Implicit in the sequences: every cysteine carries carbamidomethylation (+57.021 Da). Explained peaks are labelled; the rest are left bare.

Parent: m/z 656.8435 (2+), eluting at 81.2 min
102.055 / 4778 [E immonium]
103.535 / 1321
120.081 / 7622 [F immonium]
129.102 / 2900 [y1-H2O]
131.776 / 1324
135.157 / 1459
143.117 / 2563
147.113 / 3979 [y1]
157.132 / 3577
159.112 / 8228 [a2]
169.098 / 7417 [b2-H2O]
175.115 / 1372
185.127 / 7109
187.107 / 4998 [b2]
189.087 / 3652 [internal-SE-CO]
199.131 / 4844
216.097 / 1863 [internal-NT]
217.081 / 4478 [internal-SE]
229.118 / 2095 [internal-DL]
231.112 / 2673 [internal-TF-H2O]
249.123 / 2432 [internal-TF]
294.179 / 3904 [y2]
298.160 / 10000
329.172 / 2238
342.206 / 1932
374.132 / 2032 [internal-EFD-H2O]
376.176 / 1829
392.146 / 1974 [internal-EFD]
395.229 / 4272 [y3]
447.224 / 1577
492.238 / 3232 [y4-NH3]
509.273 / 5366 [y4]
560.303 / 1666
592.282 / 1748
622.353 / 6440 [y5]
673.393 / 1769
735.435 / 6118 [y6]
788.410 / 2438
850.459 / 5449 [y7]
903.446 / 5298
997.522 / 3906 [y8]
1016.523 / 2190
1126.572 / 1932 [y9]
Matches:
#1 VSEFDLLNTFK, probability 99%
Mods: none; Elemental formula: C61H93N13O19; Theoretical neutral mass: 1311.6711 Da; Precursor mass error: +1.0 ppm; Cleavages seen: 9 of 10; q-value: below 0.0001; Source protein: Homoserine dehydrogenase (hom, A0A0H2UQH0); Position in protein: 414-424; Observed mass: 1311.672 Da

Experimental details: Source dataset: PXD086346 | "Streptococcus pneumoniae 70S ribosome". The material is from Streptococcus pneumoniae TIGR4. The protease used was trypsin. Instrument: Q Exactive HF.